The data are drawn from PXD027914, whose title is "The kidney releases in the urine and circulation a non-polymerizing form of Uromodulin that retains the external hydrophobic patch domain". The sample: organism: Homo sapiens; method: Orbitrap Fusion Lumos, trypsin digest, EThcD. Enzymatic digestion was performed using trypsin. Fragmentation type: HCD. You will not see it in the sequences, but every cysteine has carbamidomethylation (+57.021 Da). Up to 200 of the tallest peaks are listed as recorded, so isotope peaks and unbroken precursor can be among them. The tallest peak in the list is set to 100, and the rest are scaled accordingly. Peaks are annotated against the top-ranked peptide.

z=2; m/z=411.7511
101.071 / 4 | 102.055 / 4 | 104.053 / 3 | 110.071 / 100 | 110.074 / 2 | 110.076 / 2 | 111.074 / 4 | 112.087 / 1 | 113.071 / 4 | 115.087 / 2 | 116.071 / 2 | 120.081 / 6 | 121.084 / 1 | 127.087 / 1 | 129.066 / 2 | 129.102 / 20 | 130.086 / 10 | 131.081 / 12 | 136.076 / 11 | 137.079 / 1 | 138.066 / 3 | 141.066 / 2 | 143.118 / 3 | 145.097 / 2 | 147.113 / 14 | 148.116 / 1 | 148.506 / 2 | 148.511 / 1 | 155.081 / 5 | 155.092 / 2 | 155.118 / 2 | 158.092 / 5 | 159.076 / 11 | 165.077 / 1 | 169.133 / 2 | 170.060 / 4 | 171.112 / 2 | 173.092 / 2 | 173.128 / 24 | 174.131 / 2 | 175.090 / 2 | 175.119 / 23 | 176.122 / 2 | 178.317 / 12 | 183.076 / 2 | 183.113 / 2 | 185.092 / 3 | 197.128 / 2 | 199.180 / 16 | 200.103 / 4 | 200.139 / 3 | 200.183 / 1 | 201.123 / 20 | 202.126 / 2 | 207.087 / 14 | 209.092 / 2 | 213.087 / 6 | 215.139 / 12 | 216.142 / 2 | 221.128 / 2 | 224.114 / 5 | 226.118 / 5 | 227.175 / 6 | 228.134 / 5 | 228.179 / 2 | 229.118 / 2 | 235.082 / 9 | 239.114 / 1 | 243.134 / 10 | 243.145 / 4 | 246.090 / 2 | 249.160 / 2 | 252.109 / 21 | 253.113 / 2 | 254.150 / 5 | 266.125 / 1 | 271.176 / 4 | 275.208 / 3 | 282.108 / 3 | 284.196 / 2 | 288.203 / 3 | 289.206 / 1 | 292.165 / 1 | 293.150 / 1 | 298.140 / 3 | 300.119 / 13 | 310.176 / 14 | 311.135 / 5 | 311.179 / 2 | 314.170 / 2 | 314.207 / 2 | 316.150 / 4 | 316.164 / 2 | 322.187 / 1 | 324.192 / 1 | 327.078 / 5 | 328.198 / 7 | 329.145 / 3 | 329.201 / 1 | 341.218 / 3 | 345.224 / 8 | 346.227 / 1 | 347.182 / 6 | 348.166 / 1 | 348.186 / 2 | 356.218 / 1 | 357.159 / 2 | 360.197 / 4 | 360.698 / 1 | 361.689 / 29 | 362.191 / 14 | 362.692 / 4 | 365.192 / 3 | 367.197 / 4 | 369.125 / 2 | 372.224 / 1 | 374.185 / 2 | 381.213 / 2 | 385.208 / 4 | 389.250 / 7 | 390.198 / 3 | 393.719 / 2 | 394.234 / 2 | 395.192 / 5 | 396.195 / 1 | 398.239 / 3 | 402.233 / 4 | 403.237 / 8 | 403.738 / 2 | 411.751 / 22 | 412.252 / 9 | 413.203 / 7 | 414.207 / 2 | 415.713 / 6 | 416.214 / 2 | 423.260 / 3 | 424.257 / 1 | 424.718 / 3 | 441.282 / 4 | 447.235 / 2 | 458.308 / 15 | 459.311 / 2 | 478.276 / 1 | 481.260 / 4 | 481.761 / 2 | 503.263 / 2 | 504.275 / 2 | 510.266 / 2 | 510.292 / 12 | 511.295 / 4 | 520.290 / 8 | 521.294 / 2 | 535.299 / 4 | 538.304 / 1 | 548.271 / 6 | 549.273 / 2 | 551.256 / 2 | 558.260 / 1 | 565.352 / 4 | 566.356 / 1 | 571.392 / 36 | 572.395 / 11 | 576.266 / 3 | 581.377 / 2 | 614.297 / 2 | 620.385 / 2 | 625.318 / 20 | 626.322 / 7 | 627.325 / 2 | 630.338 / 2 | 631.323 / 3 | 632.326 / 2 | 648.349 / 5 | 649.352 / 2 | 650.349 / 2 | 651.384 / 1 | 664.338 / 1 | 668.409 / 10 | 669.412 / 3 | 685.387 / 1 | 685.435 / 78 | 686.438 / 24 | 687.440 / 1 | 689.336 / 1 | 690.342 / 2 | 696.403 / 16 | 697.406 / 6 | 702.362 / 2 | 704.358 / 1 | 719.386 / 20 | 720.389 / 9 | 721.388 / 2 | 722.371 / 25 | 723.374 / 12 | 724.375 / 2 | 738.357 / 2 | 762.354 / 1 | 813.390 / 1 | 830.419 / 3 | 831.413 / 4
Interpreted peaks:
y1 +R	175.119
y2 +I	288.203
y3 +G	345.224
y4 +L	458.308
y5 +L	571.392
y6 +N	685.435
b2 +HN	252.109
b3 +L	365.192
b4 +L	478.276
b5 +G	535.299
y1-NH3	158.092
y2-NH3	271.176
y3-NH3	328.198
y4-NH3	441.282
y6-NH3	668.409
b2-NH3	235.082
b3-H2O	347.182
b3-NH3	348.166
a2	224.114
prec-NH3++	403.237
prec++	411.751
int(LLG)	284.196
int(NLL)	341.218
int(NLLG)	398.239
immonium H	110.071
immonium R-NH3	112.087
immonium H iso1	111.074
y1 iso1	176.122
b2 iso1	253.113
y2 iso1	289.206
y3-NH3 iso1	329.201
y3 iso1	346.227
b3-H2O iso1	348.186
prec-NH3++ iso1	403.738
prec++ iso1	412.252
y4 iso1	459.311
y5 iso1	572.395
y6-NH3 iso1	669.412
y6 iso1	686.438
y6 iso2	687.440
Possible peptides:
#1 HNLLGIR - 0.99
Molecular formula: C36H63N13O9; Calculated mass: 821.4872 Da; Precursor mass error: +0.6 ppm; Bonds covered: 6 of 6; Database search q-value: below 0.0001